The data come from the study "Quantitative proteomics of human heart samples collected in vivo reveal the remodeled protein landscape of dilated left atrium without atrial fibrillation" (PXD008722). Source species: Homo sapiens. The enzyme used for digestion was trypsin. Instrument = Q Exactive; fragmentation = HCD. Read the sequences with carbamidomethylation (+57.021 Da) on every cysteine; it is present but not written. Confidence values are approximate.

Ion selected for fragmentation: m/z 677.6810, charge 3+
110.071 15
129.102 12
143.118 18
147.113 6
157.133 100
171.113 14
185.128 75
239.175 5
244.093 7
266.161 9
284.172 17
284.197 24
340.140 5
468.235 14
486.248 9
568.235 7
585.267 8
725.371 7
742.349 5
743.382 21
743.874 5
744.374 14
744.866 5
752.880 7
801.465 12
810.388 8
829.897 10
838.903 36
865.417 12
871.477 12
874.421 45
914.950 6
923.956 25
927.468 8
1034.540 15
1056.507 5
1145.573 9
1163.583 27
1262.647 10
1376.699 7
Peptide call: AIVAGDQNVEYKGTVW[+15.9949]HK (prob. 0.90)
Elemental formula: C91H139N25O28 | Error: -0.5 ppm | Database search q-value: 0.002 | Measured neutral mass: 2030.021 Da | Order taken from the database: A1-I2, G13-V15
Assignments:
mz,ion
147.113,y(1)
284.172,y(2)
486.248,y(3)
743.382,y(6)
871.477,y(7)
1034.540,y(8)
1163.583,y(9)
1262.647,y(10)
1376.699,y(11)
752.880,y(12)^2
810.388,y(13)^2
838.903,y(14)^2
923.956,y(16)^2
185.128,b(2)
284.197,b(3)
129.102,y(1)-H2O
266.161,y(2)-H2O
468.235,y(3)-H2O
725.371,y(6)-H2O
1145.573,y(9)-H2O
743.874,y(12)-H2O^2
744.374,y(12)-NH3^2
829.897,y(14)-H2O^2
914.950,y(16)-H2O^2
157.133,a(2)
143.118,int(VA-CO)
171.113,int(VA)
244.093,int(DQ)
340.140,int(W[+15.9949]H)
110.071,Imm-H